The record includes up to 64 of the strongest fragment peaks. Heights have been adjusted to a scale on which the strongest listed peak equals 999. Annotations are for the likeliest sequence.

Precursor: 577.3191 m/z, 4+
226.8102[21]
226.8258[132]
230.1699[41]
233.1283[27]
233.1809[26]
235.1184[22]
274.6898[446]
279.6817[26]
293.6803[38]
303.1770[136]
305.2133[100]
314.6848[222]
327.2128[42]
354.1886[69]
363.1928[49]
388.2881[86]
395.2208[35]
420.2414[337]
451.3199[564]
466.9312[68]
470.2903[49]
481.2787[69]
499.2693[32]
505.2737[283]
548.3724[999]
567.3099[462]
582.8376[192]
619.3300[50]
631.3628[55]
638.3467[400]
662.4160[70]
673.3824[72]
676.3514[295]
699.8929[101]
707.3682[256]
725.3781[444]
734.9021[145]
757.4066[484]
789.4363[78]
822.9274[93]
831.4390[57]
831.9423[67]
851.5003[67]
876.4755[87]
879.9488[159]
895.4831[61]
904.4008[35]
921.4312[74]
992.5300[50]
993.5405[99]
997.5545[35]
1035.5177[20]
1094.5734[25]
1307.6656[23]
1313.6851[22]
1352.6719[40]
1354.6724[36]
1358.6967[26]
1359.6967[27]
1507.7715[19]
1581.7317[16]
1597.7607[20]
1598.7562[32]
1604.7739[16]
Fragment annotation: {"235.12": "int(PH)", "274.69": "y2^2", "305.21": "intact tag", "327.21": "int(GLR)", "420.24": "b1", "451.32": "y1", "466.93": "b10^3", "505.27": "b11^3", "548.37": "y2", "567.31": "b2", "582.84": "b8^2", "631.36": "b9^2", "638.35": "b3", "662.42": "y3", "699.89": "b10^2", "707.37": "b4-H2O", "725.38": "b4", "734.90": "y10^2", "757.41": "b11^2", "822.93": "b12^2", "879.95": "b13^2", "895.48": "b6"}
Interpretation: [TMTpro]-DFASLGLRPHDMNPK[TMTpro]
Estimated confidence: secure, 99%
Modifications: a TMTpro tag on the N-terminus and a TMTpro tag on K15
Precursor error: -1.1 ppm
Matched intensity: 70%
Bonds covered: 13 of 14
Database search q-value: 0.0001
Source protein: Cysteine--tRNA ligase (cysS, Q6MKR7)
Position in protein: 99-113
Order not fixed by the main ion series: L7-R8

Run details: Organism: Bdellovibrio bacteriovorus HD100. Recorded for this sample: strain: HD100 and K-12 MG1655; material: cell pellet; genotype: wild type; medium: Ca/HEPES buffer. Protease for the digest: trypsin. Recorded on Orbitrap Fusion Lumos.